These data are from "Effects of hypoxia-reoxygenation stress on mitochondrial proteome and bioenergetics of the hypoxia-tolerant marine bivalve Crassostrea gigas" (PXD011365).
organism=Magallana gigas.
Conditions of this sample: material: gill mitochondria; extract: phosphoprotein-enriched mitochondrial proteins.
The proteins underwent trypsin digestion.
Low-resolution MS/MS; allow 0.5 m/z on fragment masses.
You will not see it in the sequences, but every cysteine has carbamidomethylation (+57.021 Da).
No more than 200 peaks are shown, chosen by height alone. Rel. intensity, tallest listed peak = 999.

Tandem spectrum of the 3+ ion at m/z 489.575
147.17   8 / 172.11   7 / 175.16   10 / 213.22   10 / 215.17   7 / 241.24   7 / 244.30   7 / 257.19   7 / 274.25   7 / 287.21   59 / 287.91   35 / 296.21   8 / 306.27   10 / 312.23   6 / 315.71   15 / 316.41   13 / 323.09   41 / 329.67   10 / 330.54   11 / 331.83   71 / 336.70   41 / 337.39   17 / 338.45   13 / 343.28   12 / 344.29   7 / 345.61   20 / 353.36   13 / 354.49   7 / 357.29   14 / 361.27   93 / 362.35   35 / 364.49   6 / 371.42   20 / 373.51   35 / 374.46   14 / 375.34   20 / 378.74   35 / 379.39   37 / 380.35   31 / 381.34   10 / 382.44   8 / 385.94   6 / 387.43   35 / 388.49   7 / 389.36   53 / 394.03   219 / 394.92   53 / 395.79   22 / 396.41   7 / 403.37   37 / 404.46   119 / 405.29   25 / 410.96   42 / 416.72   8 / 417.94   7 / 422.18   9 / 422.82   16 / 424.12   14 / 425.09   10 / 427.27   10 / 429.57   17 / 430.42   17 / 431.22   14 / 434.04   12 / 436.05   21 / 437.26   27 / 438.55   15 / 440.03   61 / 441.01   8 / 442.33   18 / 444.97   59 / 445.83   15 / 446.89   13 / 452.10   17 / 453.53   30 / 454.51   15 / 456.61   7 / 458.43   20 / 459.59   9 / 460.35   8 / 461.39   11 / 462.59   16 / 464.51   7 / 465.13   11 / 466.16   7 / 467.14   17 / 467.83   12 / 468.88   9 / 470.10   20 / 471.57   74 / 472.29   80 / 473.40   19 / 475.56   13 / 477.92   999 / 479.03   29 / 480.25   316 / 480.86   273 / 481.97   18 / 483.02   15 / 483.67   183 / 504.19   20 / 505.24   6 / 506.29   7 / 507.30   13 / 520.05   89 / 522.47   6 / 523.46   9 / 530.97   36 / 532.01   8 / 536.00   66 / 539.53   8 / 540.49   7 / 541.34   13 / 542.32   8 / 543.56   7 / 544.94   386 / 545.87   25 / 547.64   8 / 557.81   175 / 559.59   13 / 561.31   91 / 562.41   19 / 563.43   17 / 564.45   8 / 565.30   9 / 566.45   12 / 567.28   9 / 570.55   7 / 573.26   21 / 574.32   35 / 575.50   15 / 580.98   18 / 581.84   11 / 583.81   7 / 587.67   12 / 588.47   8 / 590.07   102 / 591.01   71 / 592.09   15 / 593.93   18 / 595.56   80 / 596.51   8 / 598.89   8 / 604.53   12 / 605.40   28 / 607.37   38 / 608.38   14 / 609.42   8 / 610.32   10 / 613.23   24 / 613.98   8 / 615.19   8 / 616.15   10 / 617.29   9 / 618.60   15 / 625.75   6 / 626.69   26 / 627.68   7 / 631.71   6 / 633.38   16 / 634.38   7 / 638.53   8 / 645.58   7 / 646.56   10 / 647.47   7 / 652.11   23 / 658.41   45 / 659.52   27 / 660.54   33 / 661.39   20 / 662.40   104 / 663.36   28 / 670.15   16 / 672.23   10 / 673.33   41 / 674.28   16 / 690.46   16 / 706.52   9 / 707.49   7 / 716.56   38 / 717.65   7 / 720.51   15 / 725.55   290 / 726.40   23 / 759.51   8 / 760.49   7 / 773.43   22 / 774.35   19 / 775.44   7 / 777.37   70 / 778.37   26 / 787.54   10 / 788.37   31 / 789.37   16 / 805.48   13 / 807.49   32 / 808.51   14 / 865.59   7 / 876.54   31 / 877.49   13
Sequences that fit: {"QLHPDVDTGDLEK": "99%"}
Formula: C62H99N17O24 | Matched intensity: 15% | Cleavages seen: 5 of 12 | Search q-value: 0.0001 | Measured neutral mass: 1465.703 Da | Order taken from the database: Q1-H3, P4-D5, G9-K13
Peak annotations:
m/z 544.94: y10^2
m/z 483.67: precursor-18^3
m/z 662.40: y6
m/z 361.27: b3-18
m/z 561.31: y5
m/z 777.37: y7
m/z 876.54: y8
m/z 663.36: y6 M+1
m/z 778.37: y7 M+1
m/z 562.41: y5 M+1
m/z 877.49: y8 M+1